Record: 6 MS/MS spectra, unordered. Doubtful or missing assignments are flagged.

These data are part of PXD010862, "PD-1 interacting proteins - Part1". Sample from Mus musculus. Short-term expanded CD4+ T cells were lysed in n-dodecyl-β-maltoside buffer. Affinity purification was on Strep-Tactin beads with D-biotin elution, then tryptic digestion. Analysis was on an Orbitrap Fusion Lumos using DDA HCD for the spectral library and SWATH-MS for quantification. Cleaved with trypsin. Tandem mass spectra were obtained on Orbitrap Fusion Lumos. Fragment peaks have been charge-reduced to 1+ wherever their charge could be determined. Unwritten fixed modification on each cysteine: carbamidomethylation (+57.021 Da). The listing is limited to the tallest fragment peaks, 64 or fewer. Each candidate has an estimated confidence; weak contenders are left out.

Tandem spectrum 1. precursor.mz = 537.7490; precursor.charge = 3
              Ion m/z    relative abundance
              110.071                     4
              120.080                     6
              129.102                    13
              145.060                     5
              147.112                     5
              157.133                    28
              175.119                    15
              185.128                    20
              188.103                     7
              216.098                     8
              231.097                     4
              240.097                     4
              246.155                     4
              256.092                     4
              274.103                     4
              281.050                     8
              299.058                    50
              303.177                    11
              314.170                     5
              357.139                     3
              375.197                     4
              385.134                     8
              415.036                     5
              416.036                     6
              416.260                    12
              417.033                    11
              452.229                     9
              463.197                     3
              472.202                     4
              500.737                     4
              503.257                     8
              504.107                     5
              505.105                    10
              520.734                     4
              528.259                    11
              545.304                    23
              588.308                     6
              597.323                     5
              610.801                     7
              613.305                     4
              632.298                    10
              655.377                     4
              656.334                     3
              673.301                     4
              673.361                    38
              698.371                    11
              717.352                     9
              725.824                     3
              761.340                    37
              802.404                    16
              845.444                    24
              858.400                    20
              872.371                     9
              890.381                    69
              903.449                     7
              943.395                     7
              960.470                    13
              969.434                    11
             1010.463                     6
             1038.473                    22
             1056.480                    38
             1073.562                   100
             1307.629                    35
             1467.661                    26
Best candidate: unknown
Neutral mass: 1610.225 Da

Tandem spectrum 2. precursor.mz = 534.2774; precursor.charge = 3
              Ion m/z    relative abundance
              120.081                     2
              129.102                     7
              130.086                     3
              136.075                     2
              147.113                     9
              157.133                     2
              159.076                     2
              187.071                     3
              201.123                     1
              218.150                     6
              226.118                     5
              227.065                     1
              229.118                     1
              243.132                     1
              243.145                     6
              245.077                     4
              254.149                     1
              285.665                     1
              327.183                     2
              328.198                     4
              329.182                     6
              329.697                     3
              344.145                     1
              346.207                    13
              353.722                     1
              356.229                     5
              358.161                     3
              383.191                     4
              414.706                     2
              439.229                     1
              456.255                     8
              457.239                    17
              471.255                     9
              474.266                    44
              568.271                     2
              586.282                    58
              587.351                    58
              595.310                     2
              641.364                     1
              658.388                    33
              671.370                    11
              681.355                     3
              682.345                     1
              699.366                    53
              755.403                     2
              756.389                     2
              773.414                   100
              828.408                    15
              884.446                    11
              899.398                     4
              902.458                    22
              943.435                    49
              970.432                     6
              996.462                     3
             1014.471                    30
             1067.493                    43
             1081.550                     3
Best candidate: unidentified
Neutral mass: 1599.810 Da

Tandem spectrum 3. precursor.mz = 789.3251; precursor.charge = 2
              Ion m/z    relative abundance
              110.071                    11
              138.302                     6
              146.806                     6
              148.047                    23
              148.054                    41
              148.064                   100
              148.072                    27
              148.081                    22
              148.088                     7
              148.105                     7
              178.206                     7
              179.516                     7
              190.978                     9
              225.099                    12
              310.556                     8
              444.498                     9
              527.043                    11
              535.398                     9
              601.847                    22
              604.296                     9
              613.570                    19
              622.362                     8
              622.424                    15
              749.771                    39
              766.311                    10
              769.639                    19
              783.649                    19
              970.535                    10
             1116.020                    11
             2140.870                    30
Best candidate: no confident match
Neutral mass: 1576.636 Da

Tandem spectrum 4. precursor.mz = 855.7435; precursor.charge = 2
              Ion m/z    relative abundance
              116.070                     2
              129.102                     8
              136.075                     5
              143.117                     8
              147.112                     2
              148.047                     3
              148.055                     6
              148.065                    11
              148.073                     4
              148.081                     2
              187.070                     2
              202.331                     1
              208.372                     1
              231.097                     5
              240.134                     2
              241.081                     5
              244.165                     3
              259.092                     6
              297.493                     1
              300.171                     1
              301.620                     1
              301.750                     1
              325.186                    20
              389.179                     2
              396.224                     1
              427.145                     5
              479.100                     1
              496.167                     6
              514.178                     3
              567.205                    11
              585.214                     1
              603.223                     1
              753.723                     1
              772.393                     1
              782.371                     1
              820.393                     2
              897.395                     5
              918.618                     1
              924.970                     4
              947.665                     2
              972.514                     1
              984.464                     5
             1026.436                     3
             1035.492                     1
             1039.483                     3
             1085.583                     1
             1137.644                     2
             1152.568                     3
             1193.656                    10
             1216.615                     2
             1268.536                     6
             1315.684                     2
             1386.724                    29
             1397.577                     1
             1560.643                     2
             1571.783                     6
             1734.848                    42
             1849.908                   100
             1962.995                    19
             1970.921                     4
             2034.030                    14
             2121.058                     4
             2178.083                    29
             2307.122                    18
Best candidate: no peptide assigned
Neutral mass: 1709.472 Da

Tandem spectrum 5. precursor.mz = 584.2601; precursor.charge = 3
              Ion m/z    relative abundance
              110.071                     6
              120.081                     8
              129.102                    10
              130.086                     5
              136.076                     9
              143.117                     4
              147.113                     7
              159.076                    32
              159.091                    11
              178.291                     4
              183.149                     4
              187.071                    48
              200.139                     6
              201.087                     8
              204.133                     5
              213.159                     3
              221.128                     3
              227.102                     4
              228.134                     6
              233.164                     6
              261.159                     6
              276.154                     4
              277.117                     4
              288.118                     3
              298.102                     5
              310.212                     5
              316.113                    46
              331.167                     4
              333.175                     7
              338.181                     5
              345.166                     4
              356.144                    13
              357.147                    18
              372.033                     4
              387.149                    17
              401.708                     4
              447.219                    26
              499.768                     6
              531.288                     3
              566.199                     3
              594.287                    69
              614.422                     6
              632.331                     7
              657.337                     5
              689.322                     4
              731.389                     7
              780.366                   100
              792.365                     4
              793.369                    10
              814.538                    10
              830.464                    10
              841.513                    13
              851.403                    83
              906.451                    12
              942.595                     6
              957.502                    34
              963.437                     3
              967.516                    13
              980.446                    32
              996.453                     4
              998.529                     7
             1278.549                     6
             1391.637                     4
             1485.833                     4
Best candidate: unassigned
Neutral mass: 1749.758 Da

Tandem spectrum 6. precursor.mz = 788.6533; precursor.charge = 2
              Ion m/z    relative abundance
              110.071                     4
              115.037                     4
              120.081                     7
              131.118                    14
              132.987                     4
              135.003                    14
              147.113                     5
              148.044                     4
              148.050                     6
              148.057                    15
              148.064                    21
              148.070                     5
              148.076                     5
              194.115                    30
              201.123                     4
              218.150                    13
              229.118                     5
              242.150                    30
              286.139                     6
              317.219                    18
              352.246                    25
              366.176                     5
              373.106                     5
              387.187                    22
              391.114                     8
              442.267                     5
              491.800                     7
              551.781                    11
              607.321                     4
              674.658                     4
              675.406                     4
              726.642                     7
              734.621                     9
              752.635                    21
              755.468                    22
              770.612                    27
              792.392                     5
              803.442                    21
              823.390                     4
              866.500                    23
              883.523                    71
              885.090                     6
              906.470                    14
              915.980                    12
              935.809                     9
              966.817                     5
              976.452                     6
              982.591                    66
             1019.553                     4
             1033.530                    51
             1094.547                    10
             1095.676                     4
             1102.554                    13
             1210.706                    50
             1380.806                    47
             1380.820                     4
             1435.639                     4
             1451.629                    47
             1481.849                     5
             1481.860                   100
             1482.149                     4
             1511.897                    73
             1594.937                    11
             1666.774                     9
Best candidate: unassigned
Neutral mass: 1575.292 Da